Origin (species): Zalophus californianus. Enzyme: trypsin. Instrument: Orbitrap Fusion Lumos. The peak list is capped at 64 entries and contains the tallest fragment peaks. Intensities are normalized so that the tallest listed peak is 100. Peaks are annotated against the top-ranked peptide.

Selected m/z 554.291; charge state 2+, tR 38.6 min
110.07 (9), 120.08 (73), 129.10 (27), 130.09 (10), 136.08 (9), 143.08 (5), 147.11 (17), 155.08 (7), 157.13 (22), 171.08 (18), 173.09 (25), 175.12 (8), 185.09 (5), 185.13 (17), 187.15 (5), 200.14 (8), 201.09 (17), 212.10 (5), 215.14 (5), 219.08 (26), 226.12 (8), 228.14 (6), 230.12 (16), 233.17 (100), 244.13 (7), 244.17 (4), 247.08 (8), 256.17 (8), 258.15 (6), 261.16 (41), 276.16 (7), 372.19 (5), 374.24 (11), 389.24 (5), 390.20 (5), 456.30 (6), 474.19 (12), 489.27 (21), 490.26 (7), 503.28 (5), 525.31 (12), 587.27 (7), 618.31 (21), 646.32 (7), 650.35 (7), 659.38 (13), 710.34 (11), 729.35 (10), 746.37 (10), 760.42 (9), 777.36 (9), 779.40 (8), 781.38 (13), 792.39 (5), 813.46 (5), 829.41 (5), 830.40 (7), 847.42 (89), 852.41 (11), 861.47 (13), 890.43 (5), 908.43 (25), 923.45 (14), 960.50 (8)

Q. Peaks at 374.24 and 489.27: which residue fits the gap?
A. The match is aspartate (D): gap 115.03, residue mass 115.03.

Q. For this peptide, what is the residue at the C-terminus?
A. K, that is, lysine.

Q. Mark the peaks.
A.
- 120.08: immonium F
- 129.10: y1-18
- 130.09: y1-17
- 147.11: y1
- 187.15: int IT-28
- 200.14: int LN-28
- 212.10: int TQ-18
- 215.14: int IT
- 228.14: int LN
- 230.12: int TQ
- 233.17: a2
- 244.13: y2-17
- 261.16: b2
- 374.24: y3
- 474.19: int TQED
- 489.27: y4
- 490.26: b4
- 618.31: y5
- 729.35: y6-17
- 746.37: y6
- 829.41: b7-18
- 830.40: b7-17
- 847.42: b7
- 960.50: y8

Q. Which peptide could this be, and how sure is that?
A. FITQEDLNK
Reliability: 0.99
Runners-up: -
Further peaks fit a co-eluting peptide: AEEEFNIEK, charge 2, m/z 554.76; its peaks: b2 201.09, y2 276.16, y3 389.24, y4 503.28, y5 650.35, y6 779.40